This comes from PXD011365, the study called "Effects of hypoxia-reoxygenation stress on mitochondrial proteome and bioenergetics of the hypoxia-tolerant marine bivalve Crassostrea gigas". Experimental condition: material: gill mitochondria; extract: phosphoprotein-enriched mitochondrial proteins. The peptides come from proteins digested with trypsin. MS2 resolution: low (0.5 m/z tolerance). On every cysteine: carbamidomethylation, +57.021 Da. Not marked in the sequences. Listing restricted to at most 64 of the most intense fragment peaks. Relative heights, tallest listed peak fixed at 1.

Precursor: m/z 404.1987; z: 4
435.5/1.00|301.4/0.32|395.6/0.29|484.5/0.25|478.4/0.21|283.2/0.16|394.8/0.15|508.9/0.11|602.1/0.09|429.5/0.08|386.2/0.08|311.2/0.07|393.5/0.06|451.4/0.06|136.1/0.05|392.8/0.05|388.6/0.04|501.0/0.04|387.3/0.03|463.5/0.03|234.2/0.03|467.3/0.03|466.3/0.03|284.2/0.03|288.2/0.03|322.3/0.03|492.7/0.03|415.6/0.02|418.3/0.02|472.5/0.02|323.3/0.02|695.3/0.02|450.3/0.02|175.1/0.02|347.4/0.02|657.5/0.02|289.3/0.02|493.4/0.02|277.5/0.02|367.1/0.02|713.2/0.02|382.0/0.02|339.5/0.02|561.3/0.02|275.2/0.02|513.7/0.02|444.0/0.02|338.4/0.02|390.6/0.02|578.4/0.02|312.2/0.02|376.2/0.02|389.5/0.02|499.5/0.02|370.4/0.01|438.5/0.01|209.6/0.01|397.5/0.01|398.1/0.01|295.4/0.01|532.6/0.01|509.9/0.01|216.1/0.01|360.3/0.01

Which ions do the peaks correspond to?
y11³⁺ 435.5; y8³⁺ 301.4; y10-H2O³⁺ 395.6; y12³⁺ 484.5; y12-H2O³⁺ 478.4; a2 or y5²⁺ 283.2; y9²⁺ 508.9; y10²⁺ 602.1; b2 311.2; y8²⁺ 451.4; b6²⁺ 392.8; y2 234.2; y4 418.3

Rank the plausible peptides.
YFTWDAHKFPSSK (99%)

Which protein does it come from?
Neutral alpha-glucosidase AB (CGI_10028648, K1RB91), residues 429 to 441; the same sequence is also encoded elsewhere (other genes: 1).